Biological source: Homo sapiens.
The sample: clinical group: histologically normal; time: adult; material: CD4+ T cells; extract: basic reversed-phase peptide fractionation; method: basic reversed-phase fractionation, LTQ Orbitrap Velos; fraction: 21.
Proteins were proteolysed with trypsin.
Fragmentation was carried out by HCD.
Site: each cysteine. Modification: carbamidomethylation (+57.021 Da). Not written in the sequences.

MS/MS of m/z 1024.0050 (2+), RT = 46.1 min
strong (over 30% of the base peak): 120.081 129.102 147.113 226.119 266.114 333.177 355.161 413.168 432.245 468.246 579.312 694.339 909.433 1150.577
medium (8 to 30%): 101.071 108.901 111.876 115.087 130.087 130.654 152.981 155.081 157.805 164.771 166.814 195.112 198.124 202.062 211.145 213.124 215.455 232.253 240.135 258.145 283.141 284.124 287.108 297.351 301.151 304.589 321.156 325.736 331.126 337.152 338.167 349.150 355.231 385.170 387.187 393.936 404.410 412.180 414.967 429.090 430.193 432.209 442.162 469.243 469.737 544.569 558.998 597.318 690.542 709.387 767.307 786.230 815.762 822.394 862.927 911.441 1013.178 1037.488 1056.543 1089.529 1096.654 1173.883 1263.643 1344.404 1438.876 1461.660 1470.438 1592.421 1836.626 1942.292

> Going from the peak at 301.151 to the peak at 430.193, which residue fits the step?
That is a gap of 129.042, so it matches glutamate (E) (residue mass 129.043).

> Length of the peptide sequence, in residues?
17 residues long.

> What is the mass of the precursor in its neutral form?
Evaluating 2 × (m/z − 1.00728) gives 2045.995 Da.

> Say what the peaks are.
147.113: y1
333.177: y3
432.245: y4
579.312: y5
694.339: y6
822.394: y7
909.433: y8
1037.488: y9
1150.577: y10
301.151: b2
430.193: b3
129.102: y1-H2O
130.087: y1-NH3
258.145: y2-H2O
283.141: b2-H2O
284.124: b2-NH3
412.180: b3-H2O
413.168: b3-NH3
331.126: internal SQD
337.152: internal EPQ-H2O
355.161: internal EPQ
355.231: internal LLQ
468.246: internal PQEL
709.387: internal PQELLQ
101.071: imm. Q
120.081: imm. F

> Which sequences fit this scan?
[+43.0058]-KEEPQELLQSQDFVGEK
Posterior probability: 0.99
Could also be: none found